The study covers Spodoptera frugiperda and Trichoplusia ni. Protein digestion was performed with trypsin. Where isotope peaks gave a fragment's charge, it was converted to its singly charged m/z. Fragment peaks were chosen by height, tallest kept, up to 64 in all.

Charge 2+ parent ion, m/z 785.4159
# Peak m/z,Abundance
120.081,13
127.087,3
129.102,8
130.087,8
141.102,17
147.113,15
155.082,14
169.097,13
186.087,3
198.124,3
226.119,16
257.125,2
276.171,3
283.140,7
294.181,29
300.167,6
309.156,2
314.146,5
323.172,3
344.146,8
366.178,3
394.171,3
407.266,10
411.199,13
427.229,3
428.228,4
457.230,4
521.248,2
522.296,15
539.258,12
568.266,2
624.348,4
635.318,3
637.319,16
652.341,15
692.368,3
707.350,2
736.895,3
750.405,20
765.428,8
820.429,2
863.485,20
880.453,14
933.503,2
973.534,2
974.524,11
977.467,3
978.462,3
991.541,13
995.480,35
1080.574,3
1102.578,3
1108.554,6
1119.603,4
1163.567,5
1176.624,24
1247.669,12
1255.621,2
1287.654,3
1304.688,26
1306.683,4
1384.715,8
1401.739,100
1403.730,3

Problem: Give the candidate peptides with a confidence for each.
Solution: PAPGAGQQLLDDLFK - 0.99

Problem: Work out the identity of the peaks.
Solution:
120.081	immonium F
127.087	internal PG-CO
129.102	y1-H2O
130.087	y1-NH3
141.102	a2
147.113	y1
155.082	internal PG
169.097	b2
186.087	internal GQ
226.119	internal APG
257.125	internal QQ
276.171	y2-H2O
283.140	internal PGAG
294.181	y2
314.146	internal GQQ
323.172	b4
344.146	internal LDD
407.266	y3
411.199	internal PGAGQ
427.229	internal GQQL
457.230	internal LLDD
522.296	y4
539.258	internal PGAGQQ
637.319	y5
692.368	y13-H2O^2
707.350	b8
736.895	y14^2
750.405	y6
820.429	b9
863.485	y7
933.503	b10
973.534	y8-H2O
974.524	y8-NH3
991.541	y8
1102.578	y9-NH3
1119.603	y9
1163.567	b12
1176.624	y10
1247.669	y11
1287.654	y12-NH3
1304.688	y12
1384.715	y13-NH3
1401.739	y13

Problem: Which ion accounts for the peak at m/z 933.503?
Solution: Peak m/z 933.503 -> b10: the first 10 residues (PAPGAGQQLL), charge 1+.